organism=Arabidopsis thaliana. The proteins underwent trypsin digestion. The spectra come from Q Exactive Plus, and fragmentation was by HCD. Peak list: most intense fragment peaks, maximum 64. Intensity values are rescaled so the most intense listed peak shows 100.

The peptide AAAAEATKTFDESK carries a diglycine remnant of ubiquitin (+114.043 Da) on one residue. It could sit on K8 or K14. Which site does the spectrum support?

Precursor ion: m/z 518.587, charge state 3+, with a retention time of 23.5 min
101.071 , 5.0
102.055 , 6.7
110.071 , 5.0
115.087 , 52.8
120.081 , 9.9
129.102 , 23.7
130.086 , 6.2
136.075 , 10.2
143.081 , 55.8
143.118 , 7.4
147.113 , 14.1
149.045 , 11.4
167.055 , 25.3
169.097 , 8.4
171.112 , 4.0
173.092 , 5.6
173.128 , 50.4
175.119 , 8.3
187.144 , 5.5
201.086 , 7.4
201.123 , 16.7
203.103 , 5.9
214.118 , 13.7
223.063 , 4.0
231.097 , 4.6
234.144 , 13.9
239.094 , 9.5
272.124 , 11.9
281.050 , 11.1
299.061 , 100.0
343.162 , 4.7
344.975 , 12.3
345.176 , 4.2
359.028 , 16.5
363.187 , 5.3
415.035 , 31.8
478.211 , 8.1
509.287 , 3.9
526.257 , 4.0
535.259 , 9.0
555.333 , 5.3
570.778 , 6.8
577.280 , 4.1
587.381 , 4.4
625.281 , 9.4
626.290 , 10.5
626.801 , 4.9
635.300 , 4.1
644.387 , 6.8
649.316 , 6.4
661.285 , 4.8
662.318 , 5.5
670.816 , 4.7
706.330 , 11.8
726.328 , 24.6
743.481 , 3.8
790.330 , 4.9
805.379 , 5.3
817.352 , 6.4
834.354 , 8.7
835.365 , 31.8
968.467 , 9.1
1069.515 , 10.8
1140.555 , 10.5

The modified residue is K8: AAAAEATK[+114.0429]TFDESK. K8 fits y1 at 147.113, y2 at 234.144 and y6 at 726.328; the alternative, K14, fails to.

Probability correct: 0.99
Peak annotations: 147.113 = y1, 234.144 = y2, 363.187 = y3, 478.211 = y4, 625.281 = y5, 726.328 = y6, 968.467 = y7, 1069.515 = y8, 535.259 = y8++, 1140.555 = y9, 570.778 = y9++, 635.300 = y10++, 670.816 = y11++, 706.330 = y12++, 143.081 = b2, 214.118 = b3, 129.102 = y1-H2O, 130.086 = y1-NH3, 345.176 = y3-H2O, 173.092 = y3-H2O++, 231.097 = y4-NH3++, 526.257 = y8-H2O++, 626.290 = y10-H2O++, 115.087 = a2, 272.124 = AAE internal, 343.162 = AAAE internal, 102.055 = E immonium, 120.081 = F immonium